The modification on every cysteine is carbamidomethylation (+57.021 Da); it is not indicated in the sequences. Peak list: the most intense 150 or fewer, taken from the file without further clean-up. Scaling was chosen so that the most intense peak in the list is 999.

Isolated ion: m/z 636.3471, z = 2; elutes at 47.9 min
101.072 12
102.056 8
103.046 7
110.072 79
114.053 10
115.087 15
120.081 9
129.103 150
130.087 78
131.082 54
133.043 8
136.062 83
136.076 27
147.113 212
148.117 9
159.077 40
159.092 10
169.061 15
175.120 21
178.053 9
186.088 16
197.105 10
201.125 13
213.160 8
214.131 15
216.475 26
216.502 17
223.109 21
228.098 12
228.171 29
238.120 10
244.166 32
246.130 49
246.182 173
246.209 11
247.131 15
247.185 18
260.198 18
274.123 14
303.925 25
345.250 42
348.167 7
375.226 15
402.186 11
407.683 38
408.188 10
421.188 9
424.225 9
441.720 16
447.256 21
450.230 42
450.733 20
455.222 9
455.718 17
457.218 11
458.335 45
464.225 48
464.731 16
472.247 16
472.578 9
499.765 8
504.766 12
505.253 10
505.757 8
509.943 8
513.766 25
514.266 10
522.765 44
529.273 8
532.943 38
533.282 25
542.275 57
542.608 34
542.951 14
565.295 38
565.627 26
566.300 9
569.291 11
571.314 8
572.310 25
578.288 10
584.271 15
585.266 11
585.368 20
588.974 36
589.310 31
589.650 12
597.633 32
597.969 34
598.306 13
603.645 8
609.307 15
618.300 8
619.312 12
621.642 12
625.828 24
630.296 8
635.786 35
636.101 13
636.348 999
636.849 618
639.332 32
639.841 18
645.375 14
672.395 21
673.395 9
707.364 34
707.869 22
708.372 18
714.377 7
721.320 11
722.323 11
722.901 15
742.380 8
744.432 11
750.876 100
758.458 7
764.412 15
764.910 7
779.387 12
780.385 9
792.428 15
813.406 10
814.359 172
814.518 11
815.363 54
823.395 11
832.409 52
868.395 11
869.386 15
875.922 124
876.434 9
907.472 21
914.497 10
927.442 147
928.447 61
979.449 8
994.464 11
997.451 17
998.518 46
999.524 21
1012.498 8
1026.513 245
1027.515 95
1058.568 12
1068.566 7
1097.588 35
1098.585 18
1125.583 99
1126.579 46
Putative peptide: GRWQGNDIVVK, probability 99%
Modifications: none
Molecular formula: C56H90N18O16
Calculated mass: 1270.6782 Da
Mass error: +1.1 ppm
Share of listed intensity explained: 62%
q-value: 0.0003
Residues the ladder does not order: G1-R2, W3-Q4, G5-D7
Fragment ions:
101.072 → Q immonium
129.103 → y1-H2O+
130.087 → y1-NH3+
147.113 → y1+
148.117 → y1+ 13C
159.092 → W immonium
197.105 → b2-NH3+
214.131 → b2+
228.171 → y2-H2O+
246.182 → y2+
247.185 → y2+ 13C
345.250 → y3+
407.683 → b7++
408.188 → b7++ 13C
455.222 → b8-H2O++
455.718 → b8-NH3++
458.335 → y4+
464.225 → b8++
464.731 → b8++ 13C
505.253 → b9-NH3++
505.757 → b9-NH3++ 13C
513.766 → b9++
514.266 → b9++ 13C
636.348 → p++
636.849 → p++ 13C
744.432 → y7+
814.359 → b7+
815.363 → b7+ 13C
927.442 → b8+
928.447 → b8+ 13C
998.518 → a9+
999.524 → a9+ 13C
1026.513 → b9+
1027.515 → b9+ 13C
1058.568 → y9+
1097.588 → a10+
1098.585 → a10+ 13C
1125.583 → b10+
1126.579 → b10+ 13C

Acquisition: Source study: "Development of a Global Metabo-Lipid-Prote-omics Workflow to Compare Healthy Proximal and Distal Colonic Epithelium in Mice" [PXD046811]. Species sampled: Mus musculus. Recorded for this sample: genotype: wild type; health: healthy. Digestion was done with trypsin. Spectra were acquired by HCD fragmentation; the instrument was Q Exactive HF-X.